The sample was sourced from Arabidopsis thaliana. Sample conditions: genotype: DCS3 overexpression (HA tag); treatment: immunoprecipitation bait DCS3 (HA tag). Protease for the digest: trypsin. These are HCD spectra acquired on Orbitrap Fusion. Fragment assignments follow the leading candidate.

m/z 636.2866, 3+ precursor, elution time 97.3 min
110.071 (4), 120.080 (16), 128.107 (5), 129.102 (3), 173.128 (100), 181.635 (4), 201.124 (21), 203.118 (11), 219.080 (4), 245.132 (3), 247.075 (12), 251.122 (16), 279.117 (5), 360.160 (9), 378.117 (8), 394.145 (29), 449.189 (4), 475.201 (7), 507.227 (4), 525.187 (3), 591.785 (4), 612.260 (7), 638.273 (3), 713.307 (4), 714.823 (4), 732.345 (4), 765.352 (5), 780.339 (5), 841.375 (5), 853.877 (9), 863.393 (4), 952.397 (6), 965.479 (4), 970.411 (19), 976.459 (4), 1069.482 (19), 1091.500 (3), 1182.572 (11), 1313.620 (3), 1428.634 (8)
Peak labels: 475.201 y4, 612.260 y5 +H, 713.307 y6 +T, 841.375 y7 +Q, 970.411 y8 +E, 1069.482 y9 +V, 1182.572 y10 +L, 591.785 y10²⁺, 1313.620 y11 +M, 1428.634 y12 +D, 714.823 y12²⁺, 780.339 y13²⁺ +M, 853.877 y14²⁺ +F, 201.124 b2 +TV, 952.397 y8-H2O, 173.128 a2, 219.080 internal MS, 245.132 internal ML, 247.075 internal MD, 251.122 internal FM-CO, 279.117 internal FM, 360.160 internal DML, 378.117 internal MDM, 394.145 internal FMD, 525.187 internal FMDM, 110.071 imm H, 120.080 imm F
Ranked matches:
1. TVFMDMLVEQTHHMST, 99%
Mods: none; Calculated mass: 1905.8423 Da; Error: -2.3 ppm; Bonds covered: 11 of 15; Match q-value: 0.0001; Cleavage: one end was not made by the enzyme